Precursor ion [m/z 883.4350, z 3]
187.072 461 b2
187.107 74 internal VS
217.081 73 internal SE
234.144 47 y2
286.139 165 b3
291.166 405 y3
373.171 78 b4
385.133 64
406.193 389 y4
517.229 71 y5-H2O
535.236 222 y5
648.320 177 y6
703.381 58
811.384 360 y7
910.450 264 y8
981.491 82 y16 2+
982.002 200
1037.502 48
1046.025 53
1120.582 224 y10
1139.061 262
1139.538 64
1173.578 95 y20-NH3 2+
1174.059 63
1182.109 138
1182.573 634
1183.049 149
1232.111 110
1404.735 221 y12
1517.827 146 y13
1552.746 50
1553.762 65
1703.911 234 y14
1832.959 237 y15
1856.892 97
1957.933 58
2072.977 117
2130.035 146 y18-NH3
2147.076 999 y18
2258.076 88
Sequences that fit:
#1 GEVSEGQEEWIRQPIVYIEN[Deamidated]GSK (prob. 0.99)
Modifications: deamidation on N20; Formula: C116H178N30O41; Calculated mass: 2647.2766 Da; Explained intensity: 69%; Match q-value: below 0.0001; Protein match: TauD/TfdA-like domain-containing protein (SMACR_02737, A0A8S9A6P8); Residues: 256-278; Protein's organism: Sordaria macrospora; Observed mass: 2647.283 Da

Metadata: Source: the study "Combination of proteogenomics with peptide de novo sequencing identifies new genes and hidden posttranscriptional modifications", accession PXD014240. Organism(s): Sordaria macrospora. Sample conditions: strain: R19027 (wild type); genotype: wild type; genome: PRJNA391581; material: mycelium; time: 7 days; medium: BMM liquid medium; method: trypsin digestion, pH 8. Proteolysis was carried out with trypsin.